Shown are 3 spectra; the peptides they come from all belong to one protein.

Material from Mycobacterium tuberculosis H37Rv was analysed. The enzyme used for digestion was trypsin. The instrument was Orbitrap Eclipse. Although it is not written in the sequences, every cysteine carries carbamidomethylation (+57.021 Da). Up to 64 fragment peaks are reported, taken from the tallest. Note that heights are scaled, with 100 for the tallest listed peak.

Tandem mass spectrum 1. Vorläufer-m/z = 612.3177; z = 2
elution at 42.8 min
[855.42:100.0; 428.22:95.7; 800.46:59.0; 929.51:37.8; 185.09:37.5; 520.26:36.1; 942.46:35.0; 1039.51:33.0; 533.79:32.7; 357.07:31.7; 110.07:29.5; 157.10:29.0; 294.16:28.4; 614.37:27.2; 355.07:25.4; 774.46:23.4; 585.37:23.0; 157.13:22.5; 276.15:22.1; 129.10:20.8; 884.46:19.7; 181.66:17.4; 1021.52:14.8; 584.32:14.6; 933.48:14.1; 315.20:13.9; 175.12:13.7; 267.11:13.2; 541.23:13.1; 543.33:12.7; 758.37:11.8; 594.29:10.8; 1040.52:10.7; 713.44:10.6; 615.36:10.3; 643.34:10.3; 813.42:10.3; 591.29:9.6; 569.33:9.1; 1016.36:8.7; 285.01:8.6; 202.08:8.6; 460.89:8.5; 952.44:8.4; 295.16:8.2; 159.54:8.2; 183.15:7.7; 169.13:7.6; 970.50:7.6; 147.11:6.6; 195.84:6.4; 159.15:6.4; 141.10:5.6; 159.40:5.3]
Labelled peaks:
147.11  y1
315.20  y3
643.34  y6
758.37  y7
855.42  y8
428.22  y8++
942.46  y9
1039.51  y10
520.26  y10++
129.10  y1-H2O
157.13  a2
541.23  internal PDEQA
Top hit: ALPSPDEQAPAK
Confidence: almost certain

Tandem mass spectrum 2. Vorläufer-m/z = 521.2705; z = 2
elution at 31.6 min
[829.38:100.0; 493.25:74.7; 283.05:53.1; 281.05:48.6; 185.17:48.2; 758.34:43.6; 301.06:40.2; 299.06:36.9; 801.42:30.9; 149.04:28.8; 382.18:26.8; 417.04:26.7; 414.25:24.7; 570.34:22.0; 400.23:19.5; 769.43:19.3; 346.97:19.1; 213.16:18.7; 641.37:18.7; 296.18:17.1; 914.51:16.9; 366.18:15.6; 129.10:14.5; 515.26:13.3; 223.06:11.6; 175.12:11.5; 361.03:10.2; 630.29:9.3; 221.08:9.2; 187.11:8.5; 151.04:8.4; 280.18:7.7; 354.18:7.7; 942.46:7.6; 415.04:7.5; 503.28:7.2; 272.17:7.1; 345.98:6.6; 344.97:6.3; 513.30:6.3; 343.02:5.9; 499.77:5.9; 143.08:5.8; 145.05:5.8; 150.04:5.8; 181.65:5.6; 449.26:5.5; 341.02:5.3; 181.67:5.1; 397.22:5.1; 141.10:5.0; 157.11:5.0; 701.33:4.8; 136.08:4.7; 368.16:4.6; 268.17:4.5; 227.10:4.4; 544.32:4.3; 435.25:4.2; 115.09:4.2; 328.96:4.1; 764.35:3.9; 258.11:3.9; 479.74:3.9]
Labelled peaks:
175.12  y1
272.17  y2
400.23  y3
515.26  y4
630.29  y5
701.33  y6
758.34  y7
829.38  y8
942.46  y9
213.16  b2
157.11  y1-H2O
185.17  a2
Top hit: VLAGADDQPR
Confidence: almost certain
Likely interfering peptide: AAEGAAGVPAAR (2+), giving b2 143.08, y4 414.25, y6 570.34, y7 641.37, y9 769.43

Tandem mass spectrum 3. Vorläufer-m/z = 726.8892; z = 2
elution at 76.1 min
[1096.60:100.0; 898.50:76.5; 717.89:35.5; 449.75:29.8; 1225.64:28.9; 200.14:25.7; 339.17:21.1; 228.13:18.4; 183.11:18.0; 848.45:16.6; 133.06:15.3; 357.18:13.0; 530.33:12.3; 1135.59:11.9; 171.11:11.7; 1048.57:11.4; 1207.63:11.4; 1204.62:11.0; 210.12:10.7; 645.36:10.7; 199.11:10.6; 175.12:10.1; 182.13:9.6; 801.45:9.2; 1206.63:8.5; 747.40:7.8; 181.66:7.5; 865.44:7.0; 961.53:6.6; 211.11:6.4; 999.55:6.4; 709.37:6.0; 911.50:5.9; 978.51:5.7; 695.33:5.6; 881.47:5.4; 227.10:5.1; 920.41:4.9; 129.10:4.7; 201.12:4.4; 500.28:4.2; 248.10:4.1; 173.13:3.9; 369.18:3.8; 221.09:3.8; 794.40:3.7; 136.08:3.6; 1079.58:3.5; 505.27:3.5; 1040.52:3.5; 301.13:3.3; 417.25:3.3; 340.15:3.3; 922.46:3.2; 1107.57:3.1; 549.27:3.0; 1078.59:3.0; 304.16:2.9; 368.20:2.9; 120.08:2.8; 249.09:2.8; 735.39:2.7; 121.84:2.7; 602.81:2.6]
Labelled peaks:
175.12  y1
304.16  y2
417.25  y3
530.33  y4
645.36  y5
801.45  y7
898.50  y8
449.75  y8++
999.55  y9
500.28  y9++
1096.60  y10
1225.64  y11
228.13  b2
357.18  b3
881.47  y8-NH3
1078.59  y10-H2O
1079.58  y10-NH3
1207.63  y11-H2O
210.12  b2-H2O
211.11  b2-NH3
339.17  b3-H2O
340.15  b3-NH3
200.14  a2
717.89  prec-H2O++
171.11  internal PT-CO
199.11  internal PT
227.10  internal EP
369.18  internal PGVD
Top hit: QVEPTPGVDLIER
Confidence: almost certain

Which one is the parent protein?
Probable cation-transporting ATPase I (ctpH, P96271).